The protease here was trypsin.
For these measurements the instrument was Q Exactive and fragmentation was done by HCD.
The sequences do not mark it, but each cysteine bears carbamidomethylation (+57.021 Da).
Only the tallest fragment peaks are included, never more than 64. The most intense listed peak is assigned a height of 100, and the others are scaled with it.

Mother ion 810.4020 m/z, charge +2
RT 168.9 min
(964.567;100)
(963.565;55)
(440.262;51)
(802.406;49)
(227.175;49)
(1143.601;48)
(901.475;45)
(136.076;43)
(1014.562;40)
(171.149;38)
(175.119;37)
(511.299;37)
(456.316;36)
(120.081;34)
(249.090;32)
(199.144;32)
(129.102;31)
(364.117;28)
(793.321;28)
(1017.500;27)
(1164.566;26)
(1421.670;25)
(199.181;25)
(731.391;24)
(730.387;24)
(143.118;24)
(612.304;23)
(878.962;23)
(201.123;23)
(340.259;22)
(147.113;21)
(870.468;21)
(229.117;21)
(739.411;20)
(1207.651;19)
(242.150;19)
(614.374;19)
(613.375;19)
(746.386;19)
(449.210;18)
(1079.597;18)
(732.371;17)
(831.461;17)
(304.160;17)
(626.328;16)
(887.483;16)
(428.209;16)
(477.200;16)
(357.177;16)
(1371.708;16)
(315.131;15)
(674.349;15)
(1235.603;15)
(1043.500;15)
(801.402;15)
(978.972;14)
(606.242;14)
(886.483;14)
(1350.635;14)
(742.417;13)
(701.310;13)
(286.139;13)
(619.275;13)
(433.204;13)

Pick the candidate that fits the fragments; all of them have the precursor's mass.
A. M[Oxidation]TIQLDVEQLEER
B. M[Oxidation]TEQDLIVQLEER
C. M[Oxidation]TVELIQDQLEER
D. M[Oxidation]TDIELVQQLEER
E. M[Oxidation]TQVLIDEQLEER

Answer: D
The b and y ion matches total 7 for A, 7 for B, 8 for C, 13 for D and 6 for E.

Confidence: high
Fragment ions:
mz,ion
175.12,y1
304.16,y2
433.20,y3
674.35,y5
802.41,y6
901.48,y7
1014.56,y8
1143.60,y9
1371.71,y11
249.09,b2
364.12,b3
477.20,b4
606.24,b5
449.21,a4
801.40,parent-18^2+